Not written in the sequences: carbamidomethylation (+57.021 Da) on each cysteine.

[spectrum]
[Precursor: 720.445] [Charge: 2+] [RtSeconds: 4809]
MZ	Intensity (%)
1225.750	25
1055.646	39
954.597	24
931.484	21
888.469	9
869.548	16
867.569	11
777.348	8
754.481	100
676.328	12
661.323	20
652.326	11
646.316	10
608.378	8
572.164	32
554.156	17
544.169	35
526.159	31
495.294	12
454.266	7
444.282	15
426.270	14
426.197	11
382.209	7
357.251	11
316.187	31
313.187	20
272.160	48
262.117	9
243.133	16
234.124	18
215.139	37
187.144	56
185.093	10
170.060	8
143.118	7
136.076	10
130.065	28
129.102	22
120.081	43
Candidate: TLGLTSLPGNLLLK, probability 90%
Cleavages seen: 6 of 13 | From protein: Putative lipoprotein (PBR_1000, D8DXF0) | Location: 299-312 | Taxon: Segatella baroniae | Neutral mass: 1438.875 Da | Order not fixed by the main ion series: T1-L2, P8-K14
Ions assigned: 129.10: y1-H2O+, 187.14: a2+, 215.14: b2+, 272.16: b3+, 382.21: internal LPGN, 495.29: internal PGNLL, 608.38: internal PGNLLL, 754.48: y7+, 867.57: y8+, 954.60: y9+, 1055.65: y10+, 1225.75: y12+

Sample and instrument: The sample analysed here came from Segatella baroniae B14. Sample conditions: strain: B14; material: cells; medium: M2-B. Peptides were generated by digestion with trypsin. Setup: Q Exactive HF, HCD.